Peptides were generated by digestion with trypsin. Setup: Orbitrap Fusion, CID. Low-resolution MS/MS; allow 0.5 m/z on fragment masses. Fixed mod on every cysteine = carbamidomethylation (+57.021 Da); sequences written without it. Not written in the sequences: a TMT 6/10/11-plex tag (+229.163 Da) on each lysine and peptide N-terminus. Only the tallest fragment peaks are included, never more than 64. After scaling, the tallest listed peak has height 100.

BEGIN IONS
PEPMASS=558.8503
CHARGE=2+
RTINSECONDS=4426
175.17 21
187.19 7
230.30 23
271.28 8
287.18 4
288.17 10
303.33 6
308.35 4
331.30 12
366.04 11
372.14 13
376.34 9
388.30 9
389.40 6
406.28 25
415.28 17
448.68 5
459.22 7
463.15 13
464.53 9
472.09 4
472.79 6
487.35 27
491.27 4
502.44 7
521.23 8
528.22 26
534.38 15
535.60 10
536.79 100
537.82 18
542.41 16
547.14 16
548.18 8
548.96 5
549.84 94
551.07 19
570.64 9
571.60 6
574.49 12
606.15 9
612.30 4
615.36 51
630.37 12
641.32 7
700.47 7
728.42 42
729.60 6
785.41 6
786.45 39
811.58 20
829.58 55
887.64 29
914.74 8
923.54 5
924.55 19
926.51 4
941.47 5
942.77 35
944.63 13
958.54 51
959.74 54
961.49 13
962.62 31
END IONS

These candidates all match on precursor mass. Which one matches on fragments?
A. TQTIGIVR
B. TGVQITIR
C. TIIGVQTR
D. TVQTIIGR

The answer is B, TGVQITIR.

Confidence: very high
Ions assigned:
- y(1)+, 175.17
- y(2)+, 288.17
- y(4)+, 502.44
- y(5)+, 630.37
- y(7)+, 786.45
- b(1)+, 331.30
- b(2)+, 388.30
- b(3)+, 487.35
- b(4)+, 615.36
- b(5)+, 728.42
- b(6)+, 829.58
- b(7)+, 942.77
- y(2)-NH3+, 271.28
- b(6)-H2O+, 811.58
- b(7)-H2O+, 924.55
- a(1)+, 303.33
- a(3)+, 459.22
- a(5)+, 700.47
- precursor-H2O++, 549.84